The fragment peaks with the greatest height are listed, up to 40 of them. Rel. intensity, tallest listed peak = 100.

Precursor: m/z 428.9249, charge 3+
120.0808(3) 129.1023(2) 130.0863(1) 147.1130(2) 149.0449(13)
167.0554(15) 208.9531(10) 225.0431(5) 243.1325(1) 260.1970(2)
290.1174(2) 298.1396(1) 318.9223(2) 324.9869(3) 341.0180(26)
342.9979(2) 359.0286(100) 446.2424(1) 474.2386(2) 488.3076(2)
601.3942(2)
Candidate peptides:
1. AAM(ox)LAPLLEVIK, probability 0.90
Mass error: +0.4 ppm | Protein match: Bifunctional 3'-5' exonuclease/ATP-dependent helicase WRN (WRN, Q14191) | Residues: 1209-1220 | Residues whose order the peaks leave open: A1-M3, L4-A5, P6-L7, E9-V10
What each peak is:
y1	147.1130
y2	260.1970
y4	488.3076
y5	601.3942
b3	290.1174
b5	474.2386
y1-H2O	129.1023
y1-NH3	130.0863
a5	446.2424

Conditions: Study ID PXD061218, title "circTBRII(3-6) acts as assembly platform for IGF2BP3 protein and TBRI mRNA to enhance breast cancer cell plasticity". The sample was sourced from Homo sapiens. Sample details: strain: MDA-MB-231; material: cell lysate; extract: RNA pull-down with biotinylated antisense probe, on-bead tryptic digest. The proteins underwent trypsin digestion. Peptides were fragmented with HCD and the spectra were recorded on Orbitrap Exploris 480.